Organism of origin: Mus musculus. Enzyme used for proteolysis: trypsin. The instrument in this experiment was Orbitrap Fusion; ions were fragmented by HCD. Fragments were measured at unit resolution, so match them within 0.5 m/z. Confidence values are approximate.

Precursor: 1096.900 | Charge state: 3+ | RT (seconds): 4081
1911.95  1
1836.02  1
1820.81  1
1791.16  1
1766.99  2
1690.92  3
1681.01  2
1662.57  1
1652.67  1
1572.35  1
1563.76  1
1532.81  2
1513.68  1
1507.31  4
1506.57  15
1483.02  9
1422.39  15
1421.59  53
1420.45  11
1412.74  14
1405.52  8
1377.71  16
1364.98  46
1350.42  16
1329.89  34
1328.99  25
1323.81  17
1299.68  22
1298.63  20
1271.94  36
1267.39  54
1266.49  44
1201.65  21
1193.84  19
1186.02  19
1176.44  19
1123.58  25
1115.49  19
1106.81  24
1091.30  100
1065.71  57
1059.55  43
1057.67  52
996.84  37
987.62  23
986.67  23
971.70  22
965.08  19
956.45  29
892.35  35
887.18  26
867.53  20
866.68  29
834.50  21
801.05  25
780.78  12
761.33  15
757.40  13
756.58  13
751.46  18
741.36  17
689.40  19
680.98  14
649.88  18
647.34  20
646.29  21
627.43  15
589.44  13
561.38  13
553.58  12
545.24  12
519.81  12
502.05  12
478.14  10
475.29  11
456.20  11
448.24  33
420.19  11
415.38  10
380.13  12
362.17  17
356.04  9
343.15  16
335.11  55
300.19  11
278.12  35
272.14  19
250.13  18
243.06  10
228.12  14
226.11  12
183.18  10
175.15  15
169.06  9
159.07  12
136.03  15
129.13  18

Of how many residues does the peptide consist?
Its length is 31 residues.

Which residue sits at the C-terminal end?
Lysine (K)

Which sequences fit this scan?
* NYGILADATEQVGQHKDAYQVILDGVKGGTK - very high, 99%

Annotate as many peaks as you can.
parent-H2O^3 at 1091.30; b3 at 335.11; y27^2 at 1421.59; y26^2 at 1364.98; y24^2 at 1271.94; b2 at 278.12; b4 at 448.24; b18^2 at 956.45; y25^2 at 1328.99; y7 at 646.29; b11 at 1176.44; y13^2 at 689.40; y22^2 at 1186.02; a2 at 250.13; y1-H2O at 129.13; y4 at 362.17; y13 at 1377.71; immonium Y at 136.03; y8 at 761.33; y29^2 at 1506.57; y6 at 589.44; b5 at 561.38; a4 at 420.19; b18 at 1911.95; y15 at 1563.76

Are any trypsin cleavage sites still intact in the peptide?
Count: 2. Location: after K16 and K27.

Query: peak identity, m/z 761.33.
m/z 761.33 is labelled y8, which refers to the last 8 residues (DGVKGGTK), charge 1+.

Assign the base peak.
m/z 1091.30 is parent-H2O^3: the whole peptide after loss of water.

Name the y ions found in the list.
y4, y6, y7, y8, y13, y15, y22, y24, y25, y26, y27 and y29.